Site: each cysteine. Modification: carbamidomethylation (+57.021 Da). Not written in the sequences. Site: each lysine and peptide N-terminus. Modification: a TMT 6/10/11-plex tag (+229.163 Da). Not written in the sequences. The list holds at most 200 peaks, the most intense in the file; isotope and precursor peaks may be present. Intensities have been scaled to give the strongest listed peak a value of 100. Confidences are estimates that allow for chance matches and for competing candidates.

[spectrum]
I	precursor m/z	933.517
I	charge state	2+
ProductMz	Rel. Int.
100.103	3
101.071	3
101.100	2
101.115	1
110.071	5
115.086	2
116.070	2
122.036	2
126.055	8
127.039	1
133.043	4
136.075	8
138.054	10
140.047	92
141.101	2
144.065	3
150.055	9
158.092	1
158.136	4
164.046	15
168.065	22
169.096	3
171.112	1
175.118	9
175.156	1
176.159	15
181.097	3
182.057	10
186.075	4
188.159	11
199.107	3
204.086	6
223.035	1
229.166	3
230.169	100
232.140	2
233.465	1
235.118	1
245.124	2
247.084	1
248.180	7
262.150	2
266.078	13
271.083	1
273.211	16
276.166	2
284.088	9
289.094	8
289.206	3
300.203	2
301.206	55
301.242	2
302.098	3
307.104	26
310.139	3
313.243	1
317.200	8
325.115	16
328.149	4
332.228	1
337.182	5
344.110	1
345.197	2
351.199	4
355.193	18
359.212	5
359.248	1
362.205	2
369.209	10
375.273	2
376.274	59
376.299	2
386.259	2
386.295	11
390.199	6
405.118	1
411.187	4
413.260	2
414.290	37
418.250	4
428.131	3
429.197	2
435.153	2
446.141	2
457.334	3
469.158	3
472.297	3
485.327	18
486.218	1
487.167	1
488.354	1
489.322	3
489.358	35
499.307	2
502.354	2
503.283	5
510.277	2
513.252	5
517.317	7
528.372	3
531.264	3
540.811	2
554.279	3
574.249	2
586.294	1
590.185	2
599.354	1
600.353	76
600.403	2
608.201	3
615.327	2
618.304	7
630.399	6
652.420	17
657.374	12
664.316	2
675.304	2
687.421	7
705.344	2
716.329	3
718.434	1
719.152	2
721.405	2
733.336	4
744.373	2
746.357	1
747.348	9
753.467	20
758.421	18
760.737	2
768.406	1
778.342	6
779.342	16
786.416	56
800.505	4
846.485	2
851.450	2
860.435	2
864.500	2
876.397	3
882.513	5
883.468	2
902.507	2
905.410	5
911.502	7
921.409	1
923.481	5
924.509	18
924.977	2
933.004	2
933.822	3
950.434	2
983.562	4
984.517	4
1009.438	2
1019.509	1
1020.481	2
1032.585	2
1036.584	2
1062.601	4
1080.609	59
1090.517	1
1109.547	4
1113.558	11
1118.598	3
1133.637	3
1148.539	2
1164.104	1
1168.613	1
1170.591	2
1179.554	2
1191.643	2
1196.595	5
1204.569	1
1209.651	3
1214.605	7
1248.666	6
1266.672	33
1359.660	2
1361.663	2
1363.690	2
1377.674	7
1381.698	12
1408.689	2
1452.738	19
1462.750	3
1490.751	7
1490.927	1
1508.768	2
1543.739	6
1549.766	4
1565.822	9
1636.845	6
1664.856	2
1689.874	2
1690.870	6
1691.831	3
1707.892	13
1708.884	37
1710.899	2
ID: AIADGEPTETYLK
Conf.: very strong
Not ruled out: none
Modifications: only the fixed ones | Molecular formula: C78[13C]8H138N16[15N]2O27 | Monoisotopic mass: 1865.0188 Da | Share of listed intensity explained: 53% | Backbone bonds with an ion: 12 of 12 | Organism: Nematostella vectensis | Neutral mass: 1865.019 Da | Order taken from the database: none
Marked peaks: 136.075 (immonium Y), 171.112 (internal PT-28), 181.097 (internal PT-18), 199.107 (internal PT), 230.169 (tag ion), 273.211 (a1), 284.088 (internal DGE-18), 301.206 (b1), 302.098 (internal DGE), 310.139 (internal EPT-18), 328.149 (internal EPT), 359.248 (y1-17), 376.274 (y1), 386.295 (a2), 414.290 (b2), 429.197 (internal PTET), 457.334 (a3), 485.327 (b3), 489.358 (y2), 540.811 (y7(2+)), 600.353 (b4), 652.420 (y3), 657.374 (b5), 705.344 (internal PTETYL), 753.467 (y4), 758.421 (a6), 768.406 (b6-18), 786.416 (b6), 864.500 (y5-18), 882.513 (y5), 883.468 (b7), 924.509 (precursor-18(2+)), 983.562 (y6), 984.517 (b8), 1062.601 (y7-18), 1080.609 (y7), 1113.558 (b9), 1191.643 (y8-18), 1196.595 (b10-18), 1209.651 (y8), 1214.605 (b10), 1248.666 (y9-18), 1266.672 (y9), 1359.660 (b11-18), 1363.690 (y10-18), 1377.674 (b11), 1381.698 (y10), 1452.738 (y11), 1462.750 (a12), 1490.751 (b12), 1565.822 (y12)

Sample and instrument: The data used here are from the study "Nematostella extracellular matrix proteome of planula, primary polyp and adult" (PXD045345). Organism of origin: Nematostella vectensis. Sample details: material: decellularized mesoglea (extracellular matrix). Cleaved with trypsin. The mass spectrometer used for acquisition was Q Exactive.